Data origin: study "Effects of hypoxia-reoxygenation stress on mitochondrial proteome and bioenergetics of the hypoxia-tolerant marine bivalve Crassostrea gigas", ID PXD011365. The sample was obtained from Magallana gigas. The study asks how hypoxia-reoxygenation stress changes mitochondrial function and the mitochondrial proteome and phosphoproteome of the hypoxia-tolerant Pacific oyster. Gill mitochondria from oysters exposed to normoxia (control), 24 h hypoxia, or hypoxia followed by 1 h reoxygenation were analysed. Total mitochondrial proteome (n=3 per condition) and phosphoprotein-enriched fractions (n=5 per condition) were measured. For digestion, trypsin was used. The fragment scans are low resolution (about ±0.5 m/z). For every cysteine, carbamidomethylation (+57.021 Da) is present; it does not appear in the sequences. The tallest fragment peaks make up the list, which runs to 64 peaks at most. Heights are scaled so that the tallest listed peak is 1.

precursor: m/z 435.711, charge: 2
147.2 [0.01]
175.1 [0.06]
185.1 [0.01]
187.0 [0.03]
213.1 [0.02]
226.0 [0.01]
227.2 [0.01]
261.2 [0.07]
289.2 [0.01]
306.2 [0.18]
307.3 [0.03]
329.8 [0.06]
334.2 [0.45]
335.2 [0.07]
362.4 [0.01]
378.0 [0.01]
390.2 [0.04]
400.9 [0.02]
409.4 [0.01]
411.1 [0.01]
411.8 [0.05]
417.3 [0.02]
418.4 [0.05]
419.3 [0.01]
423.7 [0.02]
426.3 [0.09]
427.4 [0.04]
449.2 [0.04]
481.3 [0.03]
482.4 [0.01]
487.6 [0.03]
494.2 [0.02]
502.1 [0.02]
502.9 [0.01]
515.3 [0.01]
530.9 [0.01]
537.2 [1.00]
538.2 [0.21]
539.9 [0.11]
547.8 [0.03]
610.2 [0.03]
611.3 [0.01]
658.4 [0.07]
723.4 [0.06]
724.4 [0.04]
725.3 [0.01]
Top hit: KCTYGNK
Assignment confidence: 0.90
PTMs: only the fixed ones
Molecular formula: C36H59N11O12S
Calculated monoisotopic mass: 869.4065 Da
Explained intensity: 4%
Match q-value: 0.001
Peak annotations:
y4 481.3
b3 390.2
b5 610.2
y4 isotope 482.4
b5 isotope 611.3